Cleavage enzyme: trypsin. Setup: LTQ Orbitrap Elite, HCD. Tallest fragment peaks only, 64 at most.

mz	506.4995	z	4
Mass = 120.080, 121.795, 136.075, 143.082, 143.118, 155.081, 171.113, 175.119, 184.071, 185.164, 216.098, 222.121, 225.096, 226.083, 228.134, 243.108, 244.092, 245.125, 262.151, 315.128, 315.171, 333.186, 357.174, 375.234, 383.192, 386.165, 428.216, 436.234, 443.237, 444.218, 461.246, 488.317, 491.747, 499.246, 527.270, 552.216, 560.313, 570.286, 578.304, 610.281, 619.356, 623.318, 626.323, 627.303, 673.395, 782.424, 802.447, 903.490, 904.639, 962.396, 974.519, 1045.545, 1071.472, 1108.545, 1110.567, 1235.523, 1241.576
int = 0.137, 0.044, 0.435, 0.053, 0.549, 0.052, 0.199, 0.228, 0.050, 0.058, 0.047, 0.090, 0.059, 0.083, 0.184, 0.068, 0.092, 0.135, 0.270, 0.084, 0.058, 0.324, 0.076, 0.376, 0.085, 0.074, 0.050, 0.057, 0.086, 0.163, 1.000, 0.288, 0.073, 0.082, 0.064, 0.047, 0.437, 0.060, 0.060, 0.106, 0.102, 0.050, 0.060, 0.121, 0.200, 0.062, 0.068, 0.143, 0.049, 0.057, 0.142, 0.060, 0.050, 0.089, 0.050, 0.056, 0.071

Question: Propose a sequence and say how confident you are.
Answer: AVGSGATFSHYYYMILSR, very strong

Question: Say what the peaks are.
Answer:
  120.080 immonium F
  136.075 immonium Y
  143.118 a2
  171.113 b2
  175.119 y1
  216.098 SGA internal
  225.096 SH internal
  228.134 b3
  245.125 y2-NH3
  262.151 y2
  315.171 b4
  375.234 y3
  488.317 y4
  570.286 y14^3+
  619.356 y5
  623.318 y9^2+
  782.424 y6
  1108.545 y8
  1241.576 b12

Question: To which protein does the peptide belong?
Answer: Complement C4-A (C4A, P0C0L4), residues 495 to 512 (shared; other genes: 1).

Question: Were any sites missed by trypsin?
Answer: No missed sites.